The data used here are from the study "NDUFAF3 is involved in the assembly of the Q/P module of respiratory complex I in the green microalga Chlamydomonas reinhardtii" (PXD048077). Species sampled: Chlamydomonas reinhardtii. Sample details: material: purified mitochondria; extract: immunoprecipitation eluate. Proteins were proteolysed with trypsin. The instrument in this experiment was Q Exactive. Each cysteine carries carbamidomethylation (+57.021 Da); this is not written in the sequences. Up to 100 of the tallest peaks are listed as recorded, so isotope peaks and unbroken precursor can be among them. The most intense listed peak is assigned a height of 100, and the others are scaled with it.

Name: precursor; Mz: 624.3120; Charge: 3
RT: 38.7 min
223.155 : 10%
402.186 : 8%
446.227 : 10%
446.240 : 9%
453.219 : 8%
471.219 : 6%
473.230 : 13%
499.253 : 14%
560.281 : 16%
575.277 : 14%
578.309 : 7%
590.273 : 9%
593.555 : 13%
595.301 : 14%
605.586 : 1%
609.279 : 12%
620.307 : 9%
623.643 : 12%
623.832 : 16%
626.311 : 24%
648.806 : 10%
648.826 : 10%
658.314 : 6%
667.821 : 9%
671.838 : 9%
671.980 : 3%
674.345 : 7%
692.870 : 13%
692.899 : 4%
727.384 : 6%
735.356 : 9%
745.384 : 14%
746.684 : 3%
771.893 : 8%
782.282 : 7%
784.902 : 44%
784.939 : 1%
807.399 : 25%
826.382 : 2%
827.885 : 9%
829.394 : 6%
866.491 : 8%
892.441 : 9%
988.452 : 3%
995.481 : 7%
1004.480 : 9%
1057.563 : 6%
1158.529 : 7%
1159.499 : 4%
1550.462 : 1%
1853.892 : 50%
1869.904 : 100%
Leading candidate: SSQVQSHLQMAVEAAER
How sure: 0.99
Lower-ranked matches: none close
Mods: none | Molecular formula: C76H127N25O28S | Precursor mass error: +7.4 ppm | Cleavages seen: 9 of 16 | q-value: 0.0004 | Organism: Chlamydomonas reinhardtii | Order not shown by the fragments: S2-Q3, Q5-L8, A14-R17
Fragment ions: 446.240 [y4], 575.277 [y5], 590.273 [b11-H2O++], 648.826 [b12++], 674.345 [y6], 727.384 [y7-H2O], 735.356 [y13++], 745.384 [y7], 784.902 [y14++], 892.441 [y16++], 995.481 [b9], 1004.480 [y9]